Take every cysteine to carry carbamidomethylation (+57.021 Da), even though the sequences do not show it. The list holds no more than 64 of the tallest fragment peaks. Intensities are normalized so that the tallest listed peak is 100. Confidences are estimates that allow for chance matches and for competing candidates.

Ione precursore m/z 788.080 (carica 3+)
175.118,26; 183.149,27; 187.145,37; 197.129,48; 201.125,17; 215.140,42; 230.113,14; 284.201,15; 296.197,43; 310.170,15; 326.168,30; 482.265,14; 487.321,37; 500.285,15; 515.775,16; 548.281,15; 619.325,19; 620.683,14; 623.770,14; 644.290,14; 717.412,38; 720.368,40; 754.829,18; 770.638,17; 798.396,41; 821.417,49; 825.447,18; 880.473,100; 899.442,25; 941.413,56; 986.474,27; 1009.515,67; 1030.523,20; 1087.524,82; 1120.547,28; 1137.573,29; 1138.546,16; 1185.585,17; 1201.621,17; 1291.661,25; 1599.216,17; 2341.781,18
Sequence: ITVWIDPLDATQEYTENLLK (90%)
Modified residues: none
Backbone bonds with an ion: 9 of 19
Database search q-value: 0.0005
Protein match: Inositol monophosphatase 3 (bpnt2, Q2YDR3)
Protein positions: 152-171
Organism: Danio rerio
Precursor neutral mass: 2361.218 Da
Order taken from the database: I1-T2, V3-W4, I5-P7, L8-T11, T15-E16, L18-K20
What each peak is: 187.145 [y3^2+], 487.321 [y4], 717.412 [y6], 880.473 [y7], 1009.515 [y8], 1137.573 [y9], 215.140 [b2], 500.285 [b4], 825.447 [b7], 1120.547 [y9-17], 197.129 [b2-18], 296.197 [b3-18], 230.113 [TQ internal], 326.168 [IDP internal]

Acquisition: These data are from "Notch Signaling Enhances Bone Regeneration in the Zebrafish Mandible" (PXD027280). Species: Danio rerio. The study asks how Notch signaling affects bone regeneration after mandibular injury in zebrafish, using pharmacological Notch inhibition and conditional transgenic Notch stimulation. Proteomics of the regenerating mandible tissue was used to examine how Notch shapes the metabolic landscape of the callus. Experimental condition: material: regenerating mandible tissue. Enzyme used for proteolysis: trypsin. Spectra from Q Exactive HF. Note that fragments of known charge are reported as if singly charged.